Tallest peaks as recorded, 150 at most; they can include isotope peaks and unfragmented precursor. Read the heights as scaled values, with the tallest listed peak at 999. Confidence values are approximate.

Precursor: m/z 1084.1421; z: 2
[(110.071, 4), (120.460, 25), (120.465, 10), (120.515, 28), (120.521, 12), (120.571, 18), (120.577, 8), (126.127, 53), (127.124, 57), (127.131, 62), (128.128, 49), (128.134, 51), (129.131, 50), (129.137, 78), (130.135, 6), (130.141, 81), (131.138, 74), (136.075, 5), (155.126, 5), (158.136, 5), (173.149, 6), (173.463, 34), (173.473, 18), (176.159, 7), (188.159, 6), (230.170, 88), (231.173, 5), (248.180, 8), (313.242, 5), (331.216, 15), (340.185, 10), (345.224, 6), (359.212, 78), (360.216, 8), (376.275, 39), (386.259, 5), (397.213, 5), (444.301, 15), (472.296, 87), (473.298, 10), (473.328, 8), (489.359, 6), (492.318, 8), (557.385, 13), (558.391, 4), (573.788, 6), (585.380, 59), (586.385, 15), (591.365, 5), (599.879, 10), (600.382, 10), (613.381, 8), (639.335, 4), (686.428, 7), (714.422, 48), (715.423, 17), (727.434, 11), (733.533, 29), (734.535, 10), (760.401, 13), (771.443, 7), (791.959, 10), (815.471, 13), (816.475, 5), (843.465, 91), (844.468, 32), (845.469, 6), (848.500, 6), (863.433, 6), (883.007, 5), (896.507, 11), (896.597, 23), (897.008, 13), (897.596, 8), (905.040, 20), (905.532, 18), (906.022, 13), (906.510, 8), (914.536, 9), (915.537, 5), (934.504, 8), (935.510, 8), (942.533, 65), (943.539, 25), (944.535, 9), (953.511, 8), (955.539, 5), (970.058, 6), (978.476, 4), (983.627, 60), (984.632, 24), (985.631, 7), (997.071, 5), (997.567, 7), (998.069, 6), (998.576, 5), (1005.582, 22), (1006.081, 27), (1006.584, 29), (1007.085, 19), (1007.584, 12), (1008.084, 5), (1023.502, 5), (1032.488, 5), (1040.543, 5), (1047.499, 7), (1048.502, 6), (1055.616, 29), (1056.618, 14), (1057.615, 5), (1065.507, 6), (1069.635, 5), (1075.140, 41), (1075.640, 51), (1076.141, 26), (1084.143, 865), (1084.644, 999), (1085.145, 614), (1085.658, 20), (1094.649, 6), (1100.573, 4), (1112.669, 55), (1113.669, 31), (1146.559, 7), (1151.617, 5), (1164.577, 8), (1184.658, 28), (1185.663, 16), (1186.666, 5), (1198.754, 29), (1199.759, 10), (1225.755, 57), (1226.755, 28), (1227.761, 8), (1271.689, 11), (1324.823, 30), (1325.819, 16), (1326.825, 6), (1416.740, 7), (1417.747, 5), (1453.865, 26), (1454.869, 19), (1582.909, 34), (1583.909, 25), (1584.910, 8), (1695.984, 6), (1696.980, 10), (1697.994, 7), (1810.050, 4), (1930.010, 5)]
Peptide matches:
1. (+229.16)-ELIEEVIESYK(+229.16)K(+229.16) (confident, 99%)
Modifications: a TMT 6/10/11-plex tag on the N-terminus, a TMT 6/10/11-plex tag on K11 and a TMT 6/10/11-plex tag on K12
Elemental formula: C91[13C]12H170N17[15N]3O29
Monoisotopic mass: 2166.2756 Da
Error: -2.8 ppm
Cleavages seen: 11 of 11
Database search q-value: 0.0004
Source protein: NAD-dependent epimerase/dehydratase domain-containing protein (CTHT_0053440, G0SDY4)
Location: 360-371
Organism: Chaetomium thermophilum
Measured neutral mass: 2166.270 Da
Peak identities: 126.127 = tag reporter, 127.124 = tag reporter, 127.131 = tag reporter, 128.128 = tag reporter, 128.134 = tag reporter, 129.131 = tag reporter, 129.137 = tag reporter, 130.135 = tag reporter, 130.141 = tag reporter, 131.138 = tag reporter, 136.075 = imm. Y, 230.170 = intact tag, 231.173 = intact tag M+1, 331.216 = a1, 359.212 = b1, 360.216 = b1 M+1, 376.275 = y1, 444.301 = a2, 472.296 = b2, 473.298 = b2 M+1, 557.385 = a3, 558.391 = a3 M+1, 585.380 = b3, 586.385 = b3 M+1, 613.381 = y6++, 686.428 = a4, 714.422 = b4, 715.423 = b4 M+1, 727.434 = y8++, 733.533 = y2, 734.535 = y2 M+1, 791.959 = y9++, 815.471 = a5, 816.475 = a5 M+1, 843.465 = b5, 844.468 = b5 M+1, 845.469 = b5 M+2, 848.500 = y10++, 896.507 = b11++, 896.597 = y3, 897.008 = b11++ M+1, 897.596 = y3 M+1, 905.040 = y11++, 914.536 = a6, 915.537 = a6 M+1, 942.533 = b6, 943.539 = b6 M+1, 944.535 = b6 M+2, 983.627 = y4, 984.632 = y4 M+1, 985.631 = y4 M+2, 1055.616 = b7, 1056.618 = b7 M+1, 1057.615 = b7 M+2, 1075.140 = precursor-H2O++, 1075.640 = precursor-H2O++ M+1, 1076.141 = precursor-H2O++ M+2, 1084.143 = precursor++, 1084.644 = precursor++ M+1, 1085.145 = precursor++ M+2, 1094.649 = y5-H2O, 1112.669 = y5, 1113.669 = y5 M+1, 1184.658 = b8, 1185.663 = b8 M+1, 1186.666 = b8 M+2, 1225.755 = y6, 1226.755 = y6 M+1, 1227.761 = y6 M+2, 1271.689 = b9, 1324.823 = y7, 1325.819 = y7 M+1, 1326.825 = y7 M+2, 1416.740 = b10-H2O, 1417.747 = b10-H2O M+1, 1453.865 = y8, 1454.869 = y8 M+1, 1582.909 = y9, 1583.909 = y9 M+1, 1584.910 = y9 M+2, 1695.984 = y10, 1696.980 = y10 M+1, 1697.994 = y10 M+2

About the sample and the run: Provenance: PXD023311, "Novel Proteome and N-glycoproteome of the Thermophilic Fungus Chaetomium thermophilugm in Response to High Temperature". The sample was prepared from Thermochaetoides thermophila. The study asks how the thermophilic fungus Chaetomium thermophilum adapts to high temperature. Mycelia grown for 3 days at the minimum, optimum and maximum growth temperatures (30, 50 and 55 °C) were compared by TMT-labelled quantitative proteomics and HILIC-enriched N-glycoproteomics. Sample details: strain: CGMCC 3.17990; material: mycelium; medium: CCM medium; time: 3 days growth; temperature: 30, 50 and 55 °C mixed in one TMT set; fraction: 2. Digestion protease: trypsin. Acquired on Q Exactive Plus with HCD.